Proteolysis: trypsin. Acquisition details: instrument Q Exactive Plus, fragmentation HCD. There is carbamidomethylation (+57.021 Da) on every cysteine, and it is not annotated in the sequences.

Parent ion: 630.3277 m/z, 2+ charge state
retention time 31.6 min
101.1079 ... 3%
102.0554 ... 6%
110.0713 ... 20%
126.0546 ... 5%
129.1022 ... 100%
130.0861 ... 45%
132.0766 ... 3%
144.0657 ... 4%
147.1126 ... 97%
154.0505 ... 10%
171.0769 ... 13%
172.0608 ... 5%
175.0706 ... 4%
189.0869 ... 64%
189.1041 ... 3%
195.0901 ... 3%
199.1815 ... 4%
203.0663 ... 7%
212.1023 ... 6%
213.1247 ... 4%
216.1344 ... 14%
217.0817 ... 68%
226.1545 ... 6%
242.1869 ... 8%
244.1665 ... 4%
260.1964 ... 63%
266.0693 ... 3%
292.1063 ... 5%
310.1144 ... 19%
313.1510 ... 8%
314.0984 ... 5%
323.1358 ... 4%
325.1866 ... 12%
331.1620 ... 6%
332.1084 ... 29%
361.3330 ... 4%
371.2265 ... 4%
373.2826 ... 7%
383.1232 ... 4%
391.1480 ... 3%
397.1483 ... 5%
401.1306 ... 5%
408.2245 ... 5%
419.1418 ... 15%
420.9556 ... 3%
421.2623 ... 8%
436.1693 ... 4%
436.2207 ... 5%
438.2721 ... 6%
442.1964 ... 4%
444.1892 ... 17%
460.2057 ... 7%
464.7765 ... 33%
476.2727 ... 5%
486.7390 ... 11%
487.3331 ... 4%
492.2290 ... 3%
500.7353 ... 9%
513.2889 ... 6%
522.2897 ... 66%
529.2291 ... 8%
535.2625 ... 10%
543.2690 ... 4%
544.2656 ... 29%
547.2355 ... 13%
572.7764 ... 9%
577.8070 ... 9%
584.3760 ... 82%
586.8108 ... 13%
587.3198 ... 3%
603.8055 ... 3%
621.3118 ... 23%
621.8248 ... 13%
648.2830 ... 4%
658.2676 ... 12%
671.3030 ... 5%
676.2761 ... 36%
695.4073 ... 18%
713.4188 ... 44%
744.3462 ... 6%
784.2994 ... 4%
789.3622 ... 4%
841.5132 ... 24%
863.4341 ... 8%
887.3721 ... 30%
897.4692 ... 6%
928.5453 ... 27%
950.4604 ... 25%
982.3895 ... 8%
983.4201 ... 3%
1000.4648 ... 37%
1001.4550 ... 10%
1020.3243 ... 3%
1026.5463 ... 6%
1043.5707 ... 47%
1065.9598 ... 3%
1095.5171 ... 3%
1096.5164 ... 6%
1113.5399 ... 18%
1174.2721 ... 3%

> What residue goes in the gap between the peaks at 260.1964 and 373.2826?
The residue matching the gap of 113.0862 is leucine or isoleucine (L/I), residue mass 113.0841.

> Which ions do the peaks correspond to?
{"imm K": 101.1079, "imm E": 102.0554, "y1-H2O": 129.1022, "y1-NH3": 130.0861, "y1": 147.1126, "DS-CO internal": 175.0706, "a2": 189.0869, "DS internal": 203.0663, "PN internal": 212.1023, "SK internal": 216.1344, "b2": 217.0817, "y2-H2O": 242.1869, "y2": 260.1964, "DSK-H2O internal": 313.1510, "b3-H2O": 314.0984, "PNL internal": 325.1866, "DSK internal": 331.1620, "b3": 332.1084, "y3": 373.2826, "a4": 391.1480, "b4-H2O": 401.1306, "b4": 419.1418, "y7²⁺": 421.2623, "PNLL internal": 438.2721, "b8²⁺": 444.1892, "EDSK internal": 460.2057, "y8²⁺": 464.7765, "b9²⁺": 500.7353, "y9-H2O²⁺": 513.2889, "y9²⁺": 522.2897, "b5-H2O": 529.2291, "b5": 547.2355, "y10-H2O²⁺": 577.8070, "y5": 584.3760, "y10²⁺": 586.8108, "a6": 648.2830, "b6-H2O": 658.2676, "b6": 676.2761, "y6-H2O": 695.4073, "y6": 713.4188, "y7": 841.5132, "b8": 887.3721, "y8": 928.5453, "b9": 1000.4648, "y9-NH3": 1026.5463, "y9": 1043.5707, "b10-NH3": 1096.5164, "b10": 1113.5399}

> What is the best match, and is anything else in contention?
SEDSKEPNLLK
Probability: 0.99
Other possibilities: none
Likely co-fragmented peptide: DGHSCNLSELK (2+), giving b3 310.1144, b4 397.1483, y4 476.2727, b7 784.2994, y7 863.4341, y8 950.4604